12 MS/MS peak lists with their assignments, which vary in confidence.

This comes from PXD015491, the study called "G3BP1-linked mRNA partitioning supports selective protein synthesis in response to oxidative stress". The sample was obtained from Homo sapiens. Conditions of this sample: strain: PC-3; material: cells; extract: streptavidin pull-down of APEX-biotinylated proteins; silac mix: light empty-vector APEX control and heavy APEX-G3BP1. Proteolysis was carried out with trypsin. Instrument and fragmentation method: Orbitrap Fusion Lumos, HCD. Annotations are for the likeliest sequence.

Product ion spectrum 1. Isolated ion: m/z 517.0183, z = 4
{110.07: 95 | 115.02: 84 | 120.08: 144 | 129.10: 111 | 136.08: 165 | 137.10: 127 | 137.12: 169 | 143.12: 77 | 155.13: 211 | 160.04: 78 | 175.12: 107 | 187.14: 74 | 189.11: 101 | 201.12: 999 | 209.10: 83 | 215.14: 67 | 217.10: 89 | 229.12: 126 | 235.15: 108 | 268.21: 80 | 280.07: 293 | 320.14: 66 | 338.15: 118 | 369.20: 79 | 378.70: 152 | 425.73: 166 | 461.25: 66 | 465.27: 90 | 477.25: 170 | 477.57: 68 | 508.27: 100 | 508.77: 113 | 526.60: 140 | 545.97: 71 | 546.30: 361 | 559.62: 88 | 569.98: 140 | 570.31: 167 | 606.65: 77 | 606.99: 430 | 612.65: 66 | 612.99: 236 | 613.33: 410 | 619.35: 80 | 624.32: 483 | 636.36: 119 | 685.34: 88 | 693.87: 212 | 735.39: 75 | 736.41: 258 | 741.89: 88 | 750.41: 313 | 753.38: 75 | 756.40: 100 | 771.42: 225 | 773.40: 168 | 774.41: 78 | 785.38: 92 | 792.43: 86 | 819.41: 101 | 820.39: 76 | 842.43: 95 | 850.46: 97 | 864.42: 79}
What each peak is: y1 at 155.13 | y2 at 268.21 | y11(2+) at 636.36 | y12(2+) at 693.87 | y13(2+) at 750.41 | y14(3+) at 546.30 | y15(3+) at 569.98 | y16(3+) at 612.99 | b2 at 229.12 | b13(2+) at 741.89 | y1-H2O at 137.12 | a2 at 201.12 | internal EAH-H2O at 320.14 | internal EAH at 338.15 | H immonium at 110.07 | y15(3+) M+1 at 570.31 | y16(3+) M+1 at 613.33
Best hit: DLEAHIDSANK(+8.01)NR(+10.01)DEAIK(+8.01)
Posterior probability: 99%
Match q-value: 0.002; Source protein: Myosin-9 (MYH9, P35579); Precursor neutral mass: 2064.044 Da; Order not fixed by the main ion series: D1-L2, S8-R13, D14-A16

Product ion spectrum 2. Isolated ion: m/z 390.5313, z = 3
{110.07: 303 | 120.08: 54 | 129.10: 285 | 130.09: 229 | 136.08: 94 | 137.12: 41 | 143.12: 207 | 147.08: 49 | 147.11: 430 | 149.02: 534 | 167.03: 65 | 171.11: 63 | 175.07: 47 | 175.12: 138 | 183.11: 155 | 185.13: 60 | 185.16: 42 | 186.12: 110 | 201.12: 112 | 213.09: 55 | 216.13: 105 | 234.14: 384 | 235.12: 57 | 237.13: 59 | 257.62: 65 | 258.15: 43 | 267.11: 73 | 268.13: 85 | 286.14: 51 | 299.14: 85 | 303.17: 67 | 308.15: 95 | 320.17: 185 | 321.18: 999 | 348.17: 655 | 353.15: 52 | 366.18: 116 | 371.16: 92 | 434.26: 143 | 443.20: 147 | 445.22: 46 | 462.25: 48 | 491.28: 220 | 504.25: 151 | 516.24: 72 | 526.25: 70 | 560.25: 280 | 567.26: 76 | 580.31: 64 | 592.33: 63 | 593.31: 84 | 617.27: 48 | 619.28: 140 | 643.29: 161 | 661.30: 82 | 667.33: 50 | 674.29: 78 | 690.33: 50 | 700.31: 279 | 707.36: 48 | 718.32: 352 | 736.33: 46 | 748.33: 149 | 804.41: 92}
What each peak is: y1 at 147.11 | y2 at 234.14 | y3 at 321.18 | y4 at 434.26 | y5 at 491.28 | y6 at 592.33 | y7 at 707.36 | y8 at 804.41 | b3 at 366.18 | b7 at 736.33 | y1-H2O at 129.10 | y1-NH3 at 130.09 | y2-H2O at 216.13 | y3-H2O at 303.17 | y7-NH3 at 690.33 | b3-H2O at 348.17 | b4-H2O at 445.22 | b5-H2O at 560.25 | b6-H2O at 661.30 | b7-H2O at 718.32 | a2 at 201.12 | internal GI-CO at 143.12 | internal SS-CO at 147.08 | internal GI at 171.11 | internal SS at 175.07 | internal PD at 213.09 | internal HP at 235.12 | internal VH at 237.13 | internal GIS at 258.15 | internal PDTG at 371.16 | H immonium at 110.07
Best hit: Q(+0.98)VHPDTGISSK
Posterior probability: 98%
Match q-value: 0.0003; Precursor neutral mass: 1168.572 Da; Order not fixed by the main ion series: Q1-H3

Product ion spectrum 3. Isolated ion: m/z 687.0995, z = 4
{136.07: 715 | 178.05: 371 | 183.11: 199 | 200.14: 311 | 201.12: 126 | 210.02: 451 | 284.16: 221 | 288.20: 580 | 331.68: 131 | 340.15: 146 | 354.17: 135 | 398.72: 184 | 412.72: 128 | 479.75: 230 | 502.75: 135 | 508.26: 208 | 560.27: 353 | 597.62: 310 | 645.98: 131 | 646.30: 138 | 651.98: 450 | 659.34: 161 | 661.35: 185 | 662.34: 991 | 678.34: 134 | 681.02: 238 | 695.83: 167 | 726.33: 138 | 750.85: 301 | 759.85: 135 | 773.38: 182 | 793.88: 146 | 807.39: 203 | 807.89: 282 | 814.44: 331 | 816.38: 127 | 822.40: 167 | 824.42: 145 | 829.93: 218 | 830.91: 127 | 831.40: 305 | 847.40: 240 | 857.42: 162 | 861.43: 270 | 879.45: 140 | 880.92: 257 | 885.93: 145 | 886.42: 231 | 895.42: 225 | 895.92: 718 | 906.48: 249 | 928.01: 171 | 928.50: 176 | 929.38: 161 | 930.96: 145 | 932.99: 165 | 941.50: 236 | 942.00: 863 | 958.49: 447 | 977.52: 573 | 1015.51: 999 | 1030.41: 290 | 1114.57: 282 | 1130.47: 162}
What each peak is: y5 at 662.34 | y5(2+) at 331.68 | y7 at 861.43 | y8 at 958.49 | y8(2+) at 479.75 | y9 at 1015.51 | y9(2+) at 508.26 | y10 at 1114.57 | b12(2+) at 695.83 | b13(2+) at 759.85 | b14(2+) at 816.38 | y6-NH3 at 773.38 | b3-NH3 at 340.15 | b13-H2O(2+) at 750.85 | b14-H2O(2+) at 807.39 | b14-NH3(2+) at 807.89 | b15-NH3(2+) at 857.42 | b16-NH3(2+) at 885.93 | a2 at 200.14 | internal GPAQ at 354.17 | b16-NH3(2+) M+1 at 886.42
Best hit: QVEVTVHK(+8.01)GDEC(+57.02)QLVGPAQPSHWK(+8.01)
Posterior probability: 90%
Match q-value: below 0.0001; Source protein: Plectin (PLEC, Q15149); Precursor neutral mass: 2744.369 Da; Order not fixed by the main ion series: Q1-C12, A18-Q19, P20-K24

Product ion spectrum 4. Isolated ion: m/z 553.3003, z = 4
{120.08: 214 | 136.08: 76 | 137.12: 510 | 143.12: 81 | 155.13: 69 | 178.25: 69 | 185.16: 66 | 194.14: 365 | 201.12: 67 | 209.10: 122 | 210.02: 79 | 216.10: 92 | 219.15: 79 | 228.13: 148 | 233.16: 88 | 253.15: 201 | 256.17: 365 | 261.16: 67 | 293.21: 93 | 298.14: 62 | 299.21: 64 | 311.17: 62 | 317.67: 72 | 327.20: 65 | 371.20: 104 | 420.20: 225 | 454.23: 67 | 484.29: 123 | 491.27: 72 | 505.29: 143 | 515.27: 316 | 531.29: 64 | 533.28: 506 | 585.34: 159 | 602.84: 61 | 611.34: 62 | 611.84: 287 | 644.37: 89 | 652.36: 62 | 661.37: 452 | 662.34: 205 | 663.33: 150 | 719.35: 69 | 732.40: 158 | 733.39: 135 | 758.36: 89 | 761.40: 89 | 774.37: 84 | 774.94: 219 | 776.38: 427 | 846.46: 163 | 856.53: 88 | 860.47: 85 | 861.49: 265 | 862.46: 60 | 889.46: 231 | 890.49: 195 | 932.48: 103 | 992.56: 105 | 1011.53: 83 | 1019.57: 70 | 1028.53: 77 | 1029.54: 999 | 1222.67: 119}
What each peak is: y1 at 155.13 | y2 at 256.17 | y3 at 371.20 | y4 at 484.29 | y5 at 585.34 | y6 at 732.40 | y8 at 932.48 | y9 at 1029.54 | y9(2+) at 515.27 | y11 at 1222.67 | y11(2+) at 611.84 | y12(2+) at 661.37 | y15(2+) at 774.94 | b2 at 209.10 | b5 at 420.20 | b6 at 533.28 | b8 at 719.35 | b9 at 776.38 | b10 at 889.46 | b21(2+) at 1028.53 | y1-H2O at 137.12 | y9-H2O at 1011.53 | y11-H2O(2+) at 602.84 | y12-H2O(2+) at 652.36 | b9-H2O at 758.36 | a6 at 505.29 | internal GK(+8.01) at 194.14 | internal GGL at 228.13 | internal VGK(+8.01) at 293.21 | internal PAE at 298.14 | internal GGLV at 327.20 | internal PGLEG at 454.23 | F immonium at 120.08
Best hit: AHGPGLEGGLVGK(+8.01)PAEFTIDTK(+8.01)
Posterior probability: 99%
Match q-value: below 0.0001; Source protein: Filamin-B (FLNB, O75369); Precursor neutral mass: 2209.172 Da; Order not fixed by the main ion series: A1-H2, G3-G5, G12-K13, A15-E16

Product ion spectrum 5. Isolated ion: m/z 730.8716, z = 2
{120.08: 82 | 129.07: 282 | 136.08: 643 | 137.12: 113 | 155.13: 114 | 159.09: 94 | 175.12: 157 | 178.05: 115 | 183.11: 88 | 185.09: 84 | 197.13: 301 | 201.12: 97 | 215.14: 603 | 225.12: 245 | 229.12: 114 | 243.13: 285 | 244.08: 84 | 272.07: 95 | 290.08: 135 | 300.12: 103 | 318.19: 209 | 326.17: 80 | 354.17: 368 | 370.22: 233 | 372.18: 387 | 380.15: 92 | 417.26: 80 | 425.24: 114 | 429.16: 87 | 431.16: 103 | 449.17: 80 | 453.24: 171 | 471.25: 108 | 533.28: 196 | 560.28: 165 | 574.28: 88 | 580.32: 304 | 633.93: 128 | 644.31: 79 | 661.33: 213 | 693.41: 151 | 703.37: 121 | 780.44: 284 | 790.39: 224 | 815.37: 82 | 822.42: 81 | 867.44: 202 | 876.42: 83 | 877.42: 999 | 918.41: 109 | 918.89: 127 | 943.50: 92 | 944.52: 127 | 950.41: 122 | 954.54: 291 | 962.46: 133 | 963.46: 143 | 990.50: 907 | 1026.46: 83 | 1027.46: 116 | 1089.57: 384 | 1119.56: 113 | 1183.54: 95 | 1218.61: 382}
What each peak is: y1 at 155.13 | y3 at 370.22 | y4 at 533.28 | y6 at 790.39 | y7 at 877.42 | y8 at 990.50 | y9 at 1089.57 | y10 at 1218.61 | b2 at 243.13 | b3 at 372.18 | b4 at 471.25 | y1-H2O at 137.12 | y5-NH3 at 644.31 | b2-H2O at 225.12 | b3-H2O at 354.17 | b4-H2O at 453.24 | a2 at 215.14 | internal LS-H2O at 183.11 | internal LS at 201.12 | internal EV at 229.12 | Y immonium at 136.08
Best hit: ELEVLSEQYSQK(+8.01)
Posterior probability: 99%
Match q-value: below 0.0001; Source protein: Myosin phosphatase Rho-interacting protein (MPRIP, Q6WCQ1); Precursor neutral mass: 1459.729 Da; Order not fixed by the main ion series: E1-L2, E7-Q8, S10-Q11

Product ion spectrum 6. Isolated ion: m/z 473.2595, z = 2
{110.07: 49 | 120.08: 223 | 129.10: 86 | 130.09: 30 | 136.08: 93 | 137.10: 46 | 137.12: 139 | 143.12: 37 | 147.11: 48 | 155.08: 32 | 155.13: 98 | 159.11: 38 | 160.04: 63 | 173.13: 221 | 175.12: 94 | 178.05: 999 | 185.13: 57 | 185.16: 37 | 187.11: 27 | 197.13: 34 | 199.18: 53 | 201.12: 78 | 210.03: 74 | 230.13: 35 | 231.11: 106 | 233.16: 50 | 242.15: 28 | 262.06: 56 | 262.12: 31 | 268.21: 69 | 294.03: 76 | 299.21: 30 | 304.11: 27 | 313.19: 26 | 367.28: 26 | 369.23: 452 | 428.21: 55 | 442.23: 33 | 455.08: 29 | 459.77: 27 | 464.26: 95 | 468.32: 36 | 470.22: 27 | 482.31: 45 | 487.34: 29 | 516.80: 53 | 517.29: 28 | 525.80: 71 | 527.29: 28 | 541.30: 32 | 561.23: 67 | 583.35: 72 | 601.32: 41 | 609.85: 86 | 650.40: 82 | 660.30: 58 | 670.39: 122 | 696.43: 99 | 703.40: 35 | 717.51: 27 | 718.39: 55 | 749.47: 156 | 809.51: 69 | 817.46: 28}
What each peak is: y1 at 155.13 | y2 at 268.21 | y3 at 367.28 | y4 at 482.31 | y5 at 583.35 | y6 at 670.39 | y7 at 817.46 | y1-H2O at 137.12 | b5-H2O at 561.23 | b6-H2O at 660.30 | prec-H2O(2+) at 464.26 | F immonium at 120.08
Best hit: QFSTDVLK(+8.01)
Posterior probability: 98%
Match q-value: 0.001; Source protein: Interferon-induced protein with tetratricopeptide repeats 3 (IFIT3, O14879); Precursor neutral mass: 944.504 Da; Order not fixed by the main ion series: none

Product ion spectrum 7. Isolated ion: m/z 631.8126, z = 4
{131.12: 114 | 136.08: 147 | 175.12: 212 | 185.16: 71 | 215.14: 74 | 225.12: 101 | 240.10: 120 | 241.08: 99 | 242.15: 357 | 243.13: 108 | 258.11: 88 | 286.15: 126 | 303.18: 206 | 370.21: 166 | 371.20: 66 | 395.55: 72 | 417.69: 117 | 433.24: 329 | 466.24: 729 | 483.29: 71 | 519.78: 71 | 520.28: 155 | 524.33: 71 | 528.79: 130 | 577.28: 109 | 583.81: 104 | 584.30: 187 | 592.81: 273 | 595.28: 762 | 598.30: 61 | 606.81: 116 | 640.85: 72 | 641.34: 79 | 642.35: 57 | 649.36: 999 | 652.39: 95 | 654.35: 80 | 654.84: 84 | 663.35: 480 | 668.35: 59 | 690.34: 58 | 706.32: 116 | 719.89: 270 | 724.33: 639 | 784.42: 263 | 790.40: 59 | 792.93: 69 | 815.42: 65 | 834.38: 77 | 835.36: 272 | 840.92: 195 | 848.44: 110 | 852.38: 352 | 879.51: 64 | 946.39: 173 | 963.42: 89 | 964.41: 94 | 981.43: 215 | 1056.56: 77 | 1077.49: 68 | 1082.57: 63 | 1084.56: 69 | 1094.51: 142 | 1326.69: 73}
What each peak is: y1 at 175.12 | y2 at 303.18 | y3 at 466.24 | y4 at 595.28 | y5 at 724.33 | y6 at 852.38 | y7 at 981.43 | y8 at 1094.51 | b2 at 242.15 | b3 at 370.21 | b4 at 483.29 | y2-NH3 at 286.15 | y4-H2O at 577.28 | y5-H2O at 706.32 | y6-H2O at 834.38 | y6-NH3 at 835.36 | y6-H2O(2+) at 417.69 | y7-H2O at 963.42 | y7-NH3 at 964.41 | y8-NH3 at 1077.49 | b2-NH3 at 225.12 | internal LE-CO at 215.14 | internal EQ-H2O at 240.10 | internal LE at 243.13 | internal EQ at 258.11 | Y immonium at 136.08
Best hit: LQQLFNH(+57.02)TMFILEQEEYQR
Posterior probability: 60%
Competing matches: LQQLFNHTM(+57.02)FILEQEEYQR, 10%
The peaks do not settle the modification site.
Precursor neutral mass: 2523.221 Da

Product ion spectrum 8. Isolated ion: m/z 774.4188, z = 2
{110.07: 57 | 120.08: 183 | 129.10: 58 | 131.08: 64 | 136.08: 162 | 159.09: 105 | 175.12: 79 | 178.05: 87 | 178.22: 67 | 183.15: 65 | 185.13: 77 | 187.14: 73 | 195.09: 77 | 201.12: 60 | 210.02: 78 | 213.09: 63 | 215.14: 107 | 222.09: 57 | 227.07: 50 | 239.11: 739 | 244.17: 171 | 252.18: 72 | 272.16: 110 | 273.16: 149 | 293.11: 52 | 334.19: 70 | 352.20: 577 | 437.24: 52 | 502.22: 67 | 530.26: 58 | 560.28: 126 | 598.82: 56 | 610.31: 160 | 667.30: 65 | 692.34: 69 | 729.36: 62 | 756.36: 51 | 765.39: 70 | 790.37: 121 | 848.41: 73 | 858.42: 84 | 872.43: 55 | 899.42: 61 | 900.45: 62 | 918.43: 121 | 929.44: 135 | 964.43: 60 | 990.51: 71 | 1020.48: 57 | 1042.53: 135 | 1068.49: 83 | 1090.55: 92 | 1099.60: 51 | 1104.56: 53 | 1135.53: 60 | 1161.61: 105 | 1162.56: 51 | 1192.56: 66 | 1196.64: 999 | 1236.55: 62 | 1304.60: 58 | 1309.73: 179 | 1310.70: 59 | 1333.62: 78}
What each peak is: y10 at 1099.60 | y11 at 1196.64 | y11(2+) at 598.82 | y12 at 1309.73 | b2 at 239.11 | b3 at 352.20 | b3-H2O at 334.19 | b11-NH3 at 1192.56 | internal AL at 185.13 | internal PGFVE at 530.26 | H immonium at 110.07 | F immonium at 120.08
Best hit: THLPGFVEQAEALK(+8.01)
Posterior probability: 45%
Precursor neutral mass: 1546.823 Da

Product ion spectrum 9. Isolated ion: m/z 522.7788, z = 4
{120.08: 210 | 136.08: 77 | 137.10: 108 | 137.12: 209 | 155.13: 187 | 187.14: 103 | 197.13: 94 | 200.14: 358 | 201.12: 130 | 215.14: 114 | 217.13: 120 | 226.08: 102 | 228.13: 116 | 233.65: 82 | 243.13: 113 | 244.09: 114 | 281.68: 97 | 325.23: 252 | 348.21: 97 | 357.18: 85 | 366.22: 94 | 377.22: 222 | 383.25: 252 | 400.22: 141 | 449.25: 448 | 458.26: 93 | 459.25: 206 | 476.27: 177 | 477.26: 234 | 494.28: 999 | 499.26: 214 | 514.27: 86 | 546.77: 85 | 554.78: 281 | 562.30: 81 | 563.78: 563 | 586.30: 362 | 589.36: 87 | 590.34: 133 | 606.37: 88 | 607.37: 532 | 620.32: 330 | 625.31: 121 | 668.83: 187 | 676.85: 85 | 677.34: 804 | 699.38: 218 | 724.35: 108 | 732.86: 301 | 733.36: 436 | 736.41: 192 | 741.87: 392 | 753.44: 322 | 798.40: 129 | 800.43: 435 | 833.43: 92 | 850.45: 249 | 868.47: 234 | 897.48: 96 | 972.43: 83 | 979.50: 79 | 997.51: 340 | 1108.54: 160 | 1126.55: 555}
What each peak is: y1 at 155.13 | y3 at 325.23 | y11(2+) at 676.85 | b4 at 366.22 | b5 at 494.28 | b6 at 607.37 | b7 at 736.41 | b8 at 850.45 | b12(2+) at 668.83 | y1-H2O at 137.12 | y8-NH3 at 979.50 | y9-NH3 at 1108.54 | y9-NH3(2+) at 554.78 | y12-NH3(2+) at 732.86 | b4-H2O at 348.21 | b5-H2O at 476.27 | b5-NH3 at 477.26 | b6-H2O at 589.36 | b6-NH3 at 590.34 | b8-NH3 at 833.43 | b13-H2O(2+) at 733.36 | internal IEN at 357.18 | internal GTQI at 400.22 | F immonium at 120.08
Best hit: K(+8.01)AGTQIENIEEDFR(+10.01)NGLK(+8.01)
Posterior probability: 90%
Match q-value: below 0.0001; Precursor neutral mass: 2087.086 Da; Order not fixed by the main ion series: K1-T4, I9-D12, F13-N15, G16-L17

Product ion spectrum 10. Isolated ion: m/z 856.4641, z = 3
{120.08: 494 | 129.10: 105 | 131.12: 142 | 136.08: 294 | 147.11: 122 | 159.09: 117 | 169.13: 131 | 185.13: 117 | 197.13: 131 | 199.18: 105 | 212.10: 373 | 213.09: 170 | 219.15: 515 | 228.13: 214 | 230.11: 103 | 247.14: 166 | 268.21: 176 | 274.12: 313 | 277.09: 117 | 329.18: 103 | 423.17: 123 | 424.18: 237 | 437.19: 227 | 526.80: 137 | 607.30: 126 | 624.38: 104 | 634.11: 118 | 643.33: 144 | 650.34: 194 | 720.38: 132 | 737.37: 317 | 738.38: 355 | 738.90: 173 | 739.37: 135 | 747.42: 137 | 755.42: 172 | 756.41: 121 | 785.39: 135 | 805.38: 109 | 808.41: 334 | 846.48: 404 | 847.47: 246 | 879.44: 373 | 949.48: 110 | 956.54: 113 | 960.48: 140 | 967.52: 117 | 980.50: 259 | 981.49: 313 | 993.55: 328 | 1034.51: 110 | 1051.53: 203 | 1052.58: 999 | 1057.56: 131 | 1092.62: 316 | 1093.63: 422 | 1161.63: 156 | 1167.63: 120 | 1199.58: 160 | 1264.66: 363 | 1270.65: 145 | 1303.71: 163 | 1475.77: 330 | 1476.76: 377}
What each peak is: y2 at 268.21 | y5 at 624.38 | y6 at 755.42 | y9 at 1052.58 | y9(2+) at 526.80 | y10 at 1167.63 | y11 at 1264.66 | y13 at 1475.77 | y13(2+) at 738.38 | b2 at 247.14 | b10 at 993.55 | b11 at 1092.62 | b13 at 1303.71 | a2 at 219.15 | internal PNPD at 424.18 | F immonium at 120.08 | b11 M+1 at 1093.63 | y13 M+1 at 1476.76
Best hit: VFGPTIVAHAVPNPDPVTMLQDIK(+8.01)
Posterior probability: 90%
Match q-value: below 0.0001; Source protein: Rac GTPase-activating protein 1 (RACGAP1, Q9H0H5); Precursor neutral mass: 2566.370 Da; Order not fixed by the main ion series: V1-F2, G3-A10, P12-N13, P16-T18, L20-D22, I23-K24

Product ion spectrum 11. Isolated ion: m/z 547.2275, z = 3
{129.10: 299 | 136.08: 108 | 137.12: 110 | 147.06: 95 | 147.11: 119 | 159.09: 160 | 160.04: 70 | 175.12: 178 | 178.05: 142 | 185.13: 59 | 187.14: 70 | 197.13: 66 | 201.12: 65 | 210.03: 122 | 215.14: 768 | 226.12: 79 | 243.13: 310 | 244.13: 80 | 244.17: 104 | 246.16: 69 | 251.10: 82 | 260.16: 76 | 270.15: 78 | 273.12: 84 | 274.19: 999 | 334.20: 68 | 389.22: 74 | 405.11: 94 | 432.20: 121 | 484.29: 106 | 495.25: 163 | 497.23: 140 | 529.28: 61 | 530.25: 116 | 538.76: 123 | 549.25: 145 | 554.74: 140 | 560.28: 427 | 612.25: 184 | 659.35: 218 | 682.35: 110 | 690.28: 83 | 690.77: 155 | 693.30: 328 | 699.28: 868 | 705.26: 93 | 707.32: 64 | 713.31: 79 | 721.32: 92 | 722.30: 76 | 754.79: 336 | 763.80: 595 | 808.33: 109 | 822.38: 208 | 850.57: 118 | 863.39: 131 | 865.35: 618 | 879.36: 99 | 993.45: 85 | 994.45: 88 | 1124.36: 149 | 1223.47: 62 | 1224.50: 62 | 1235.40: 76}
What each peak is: no ion series assigned
Best hit: unassigned
Precursor neutral mass: 1638.661 Da

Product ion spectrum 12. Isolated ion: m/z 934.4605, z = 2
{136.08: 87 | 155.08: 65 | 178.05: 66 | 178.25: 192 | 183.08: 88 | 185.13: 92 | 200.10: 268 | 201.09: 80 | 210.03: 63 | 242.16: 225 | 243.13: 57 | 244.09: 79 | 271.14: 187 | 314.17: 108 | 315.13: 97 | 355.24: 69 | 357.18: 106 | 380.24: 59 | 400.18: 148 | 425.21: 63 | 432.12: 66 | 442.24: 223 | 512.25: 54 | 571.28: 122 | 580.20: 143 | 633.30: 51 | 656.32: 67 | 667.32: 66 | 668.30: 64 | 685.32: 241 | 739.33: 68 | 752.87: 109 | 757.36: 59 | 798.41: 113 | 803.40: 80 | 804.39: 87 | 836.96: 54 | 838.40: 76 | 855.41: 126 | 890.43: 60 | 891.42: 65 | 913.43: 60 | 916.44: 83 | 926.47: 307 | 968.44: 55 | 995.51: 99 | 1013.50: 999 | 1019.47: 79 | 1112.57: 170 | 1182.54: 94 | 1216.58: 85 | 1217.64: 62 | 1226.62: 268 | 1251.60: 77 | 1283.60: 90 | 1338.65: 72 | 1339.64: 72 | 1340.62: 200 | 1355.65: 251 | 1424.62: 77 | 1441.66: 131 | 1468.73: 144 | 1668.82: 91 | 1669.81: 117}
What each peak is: y2 at 242.16 | y4 at 442.24 | y5 at 571.28 | y6 at 685.32 | y7 at 798.41 | y9 at 926.47 | y10 at 1013.50 | y11 at 1112.57 | y12 at 1226.62 | y13 at 1355.65 | y14 at 1468.73 | y16 at 1668.82 | b2 at 200.10 | b3 at 271.14 | b4 at 400.18 | b8 at 855.41 | y4-NH3 at 425.21 | y6-H2O at 667.32 | y6-NH3 at 668.30 | y13-NH3 at 1338.65 | y17-NH3(2+) at 890.43 | b2-NH3 at 183.08 | b7-NH3 at 739.33 | b8-NH3 at 838.40 | internal AL at 185.13 | internal AE at 201.09 | internal EL at 243.13 | internal EN at 244.09 | internal AEL at 314.17 | internal NEA at 315.13
Best hit: AQAELENVSGALNEAESK(+8.01)
Posterior probability: 99%
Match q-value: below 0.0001; Source protein: Myosin-14 (MYH14, Q7Z406); Precursor neutral mass: 1866.906 Da; Order not fixed by the main ion series: A1-Q2, G10-A11, A15-E16, S17-K18